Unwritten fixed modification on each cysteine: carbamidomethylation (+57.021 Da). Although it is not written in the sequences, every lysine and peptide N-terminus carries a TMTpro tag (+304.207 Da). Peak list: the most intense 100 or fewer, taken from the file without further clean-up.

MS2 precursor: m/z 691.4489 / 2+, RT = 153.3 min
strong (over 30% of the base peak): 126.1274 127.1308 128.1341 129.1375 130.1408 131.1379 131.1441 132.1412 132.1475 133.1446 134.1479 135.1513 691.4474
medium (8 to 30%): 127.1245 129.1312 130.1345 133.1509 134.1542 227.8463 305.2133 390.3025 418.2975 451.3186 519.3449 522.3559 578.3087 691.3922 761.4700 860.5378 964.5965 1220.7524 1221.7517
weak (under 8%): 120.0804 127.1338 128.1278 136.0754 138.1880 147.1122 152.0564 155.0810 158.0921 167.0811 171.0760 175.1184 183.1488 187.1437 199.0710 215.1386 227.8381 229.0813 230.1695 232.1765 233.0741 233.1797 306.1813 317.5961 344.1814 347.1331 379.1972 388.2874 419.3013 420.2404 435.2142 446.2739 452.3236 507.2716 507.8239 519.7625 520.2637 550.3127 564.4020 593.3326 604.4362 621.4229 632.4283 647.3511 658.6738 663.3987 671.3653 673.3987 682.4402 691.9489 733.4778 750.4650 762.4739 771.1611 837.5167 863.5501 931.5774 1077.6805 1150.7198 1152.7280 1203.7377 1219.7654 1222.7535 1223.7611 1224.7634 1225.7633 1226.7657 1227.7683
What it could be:
#1 ITLEVAK	0.99
Molecular formula: C51[13C]14H114N10[15N]4O17; Calculated mass: 1380.8837 Da; Precursor mass error: -0.4 ppm; Share of listed intensity explained: 81%; Bond coverage: 6 of 6; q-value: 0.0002; Organism: Homo sapiens
Ions assigned: 126.1274 [tag reporter]; 127.1245 [tag reporter]; 127.1308 [tag reporter]; 127.1338 [tag reporter]; 128.1278 [tag reporter]; 128.1341 [tag reporter]; 129.1312 [tag reporter]; 129.1375 [tag reporter]; 130.1345 [tag reporter]; 130.1408 [tag reporter]; 131.1379 [tag reporter]; 131.1441 [tag reporter]; 132.1412 [tag reporter]; 132.1475 [tag reporter]; 133.1446 [tag reporter]; 133.1509 [tag reporter]; 134.1479 [tag reporter]; 134.1542 [tag reporter]; 135.1513 [tag reporter]; 187.1437 [internal TL-CO]; 215.1386 [internal TL]; 305.2133 [cleaved tag]; 344.1814 [internal TLE]; 390.3025 [a1]; 418.2975 [b1]; 419.3013 [b1 13C]; 451.3186 [y1]; 452.3236 [y1 13C]; 519.3449 [b2]; 522.3559 [y2]; 604.4362 [a3]; 621.4229 [y3]; 632.4283 [b3]; 682.4402 [precursor-H2O^2]; 691.4474 [precursor^2]; 691.9489 [precursor^2 13C]; 733.4778 [a4]; 750.4650 [y4]; 761.4700 [b4]; 762.4739 [b4 13C]; 860.5378 [b5]; 863.5501 [y5]; 931.5774 [b6]; 964.5965 [y6]

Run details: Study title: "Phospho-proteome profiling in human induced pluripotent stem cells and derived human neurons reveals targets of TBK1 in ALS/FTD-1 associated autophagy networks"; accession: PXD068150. This one is from Homo sapiens. Sample conditions: method: TMTpro 18-plex, Orbitrap HCD MS2. Enzymatic digestion was performed using trypsin. Spectra were acquired by HCD fragmentation.